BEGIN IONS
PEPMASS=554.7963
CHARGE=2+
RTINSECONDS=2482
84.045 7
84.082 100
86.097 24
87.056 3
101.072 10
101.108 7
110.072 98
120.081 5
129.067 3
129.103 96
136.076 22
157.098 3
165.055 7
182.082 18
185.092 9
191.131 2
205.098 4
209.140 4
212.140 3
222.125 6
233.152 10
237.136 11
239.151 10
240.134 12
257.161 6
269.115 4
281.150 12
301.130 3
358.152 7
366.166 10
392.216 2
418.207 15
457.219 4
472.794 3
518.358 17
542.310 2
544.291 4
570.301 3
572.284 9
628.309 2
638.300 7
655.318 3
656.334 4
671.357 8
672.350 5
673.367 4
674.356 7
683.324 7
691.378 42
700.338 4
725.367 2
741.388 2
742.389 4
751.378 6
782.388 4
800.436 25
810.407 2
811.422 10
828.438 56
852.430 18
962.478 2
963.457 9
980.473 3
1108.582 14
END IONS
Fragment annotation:
182.082  y1 +Y
281.150  y2 +V
418.207  y3 +H
638.300  y5 +GY
751.378  y6 +L
852.430  y7 +T
257.161  b2 +KQ
691.378  b6
828.438  b7 +H
962.478  y8-H2O
963.457  y8-NH3
239.151  b2-H2O
240.134  b2-NH3
673.367  b6-H2O
674.356  b6-NH3
101.108  a1
1108.582  p
209.140  internal HV-CO
237.136  internal HV
301.130  internal YH
358.152  internal GYH
457.219  internal GYHV
84.045  imm Q-NH3
84.082  imm K-NH3
86.097  imm L/I
101.072  imm Q
110.072  imm H
136.076  imm Y
Call: KQTLGYHVY
Certainty: near certain
PTMs: none
Elemental formula: C52H77N13O14
Theoretical neutral mass: 1107.5713 Da
Precursor mass error: +6.1 ppm
Intensity explained: 65%
Bond coverage: 6 of 8
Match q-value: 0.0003
Protein: Nardilysin (NRDC, O43847)
Taxon: Homo sapiens
Precursor neutral mass: 1107.578 Da
Residues the ladder does not order: K1-Q2, G5-Y6

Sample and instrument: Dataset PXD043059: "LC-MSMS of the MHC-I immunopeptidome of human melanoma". organism=Homo sapiens. Digestion protocol: none (no protease). MS/MS acquired on orbitrap.